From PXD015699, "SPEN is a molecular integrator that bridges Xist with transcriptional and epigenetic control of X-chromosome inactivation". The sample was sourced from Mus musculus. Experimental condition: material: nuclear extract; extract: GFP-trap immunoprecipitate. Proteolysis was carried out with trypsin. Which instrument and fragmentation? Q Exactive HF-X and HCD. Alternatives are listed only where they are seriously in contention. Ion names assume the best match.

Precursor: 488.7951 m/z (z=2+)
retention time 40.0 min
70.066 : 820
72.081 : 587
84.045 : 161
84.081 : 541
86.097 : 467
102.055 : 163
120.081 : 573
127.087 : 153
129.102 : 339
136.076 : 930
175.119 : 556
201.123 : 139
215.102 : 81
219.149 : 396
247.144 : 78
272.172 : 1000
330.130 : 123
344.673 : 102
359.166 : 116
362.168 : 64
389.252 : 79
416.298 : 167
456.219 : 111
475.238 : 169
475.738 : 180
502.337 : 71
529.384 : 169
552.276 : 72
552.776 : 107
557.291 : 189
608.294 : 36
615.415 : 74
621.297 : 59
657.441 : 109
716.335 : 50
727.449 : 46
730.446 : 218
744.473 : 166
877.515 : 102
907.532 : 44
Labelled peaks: 72.081 immonium V, 84.081 immonium K-NH3, 86.097 immonium L/I, 120.081 immonium F, 129.102 y1-H2O, 219.149 a2, 247.144 b2, 362.168 b3, 389.252 y3, 502.337 y4, 615.415 y5, 730.446 y6, 877.515 y7
ID: VFDLLNKK - secure
Modified residues: none; Precursor mass error: +0.3 ppm; Share of listed intensity explained: 37%; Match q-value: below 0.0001; Protein match: Kinesin-like protein KIF2C (Kif2c, Q922S8); Protein positions: 405-412; Neutral mass: 975.576 Da; Order not fixed by the main ion series: N6-K8
Likely co-fragmented peptide: KDVDVYSQILRK (3+), giving 416.298 y3, 529.384 y4, 557.291 b5, 657.441 y5, 744.473 y6, 907.532 y7